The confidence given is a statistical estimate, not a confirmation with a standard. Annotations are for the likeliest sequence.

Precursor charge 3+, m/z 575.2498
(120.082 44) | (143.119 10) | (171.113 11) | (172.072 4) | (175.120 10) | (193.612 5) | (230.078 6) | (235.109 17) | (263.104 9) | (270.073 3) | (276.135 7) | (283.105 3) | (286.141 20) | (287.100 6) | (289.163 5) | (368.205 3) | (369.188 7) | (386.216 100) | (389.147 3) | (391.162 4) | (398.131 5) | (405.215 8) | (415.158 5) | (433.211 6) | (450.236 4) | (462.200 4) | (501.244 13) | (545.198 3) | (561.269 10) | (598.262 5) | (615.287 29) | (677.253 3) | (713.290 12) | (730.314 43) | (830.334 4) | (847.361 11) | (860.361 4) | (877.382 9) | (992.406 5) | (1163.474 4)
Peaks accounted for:
m/z 120.082: imm F
m/z 143.119: a(2)
m/z 171.113: b(2)
m/z 172.072: int(GN)
m/z 175.120: y(1)
m/z 193.612: y(3)^2
m/z 230.078: int(ND)
m/z 235.109: int(DF-28)
m/z 263.104: int(DF)
m/z 276.135: int(FQ)
m/z 286.141: b(3)
m/z 287.100: int(GND)
m/z 289.163: y(2)
m/z 368.205: y(3)-18
m/z 369.188: y(3)-17
m/z 386.216: y(3)
m/z 391.162: int(DFQ)
m/z 405.215: a(4)
m/z 415.158: int(QGND)
m/z 433.211: b(4)
m/z 462.200: int(ADFQ)
m/z 501.244: y(4)
m/z 561.269: b(5)
m/z 598.262: y(5)-17
m/z 615.287: y(5)
m/z 713.290: y(6)-17
m/z 730.314: y(6)
m/z 830.334: b(8)-17
m/z 847.361: b(8)
m/z 860.361: y(7)-17
m/z 877.382: y(7)
m/z 992.406: y(8)
m/z 1163.474: y(10)
Rank 1: VADFQGNDFDNDPNR [99%]
Modified residues: none
Error: +2.4 ppm
From protein: Protein SSX5 (SSX5, O60225)
Residues: 76-90

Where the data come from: Source organism: Homo sapiens. The proteins were cleaved with trypsin. Ion dissociation was performed by HCD.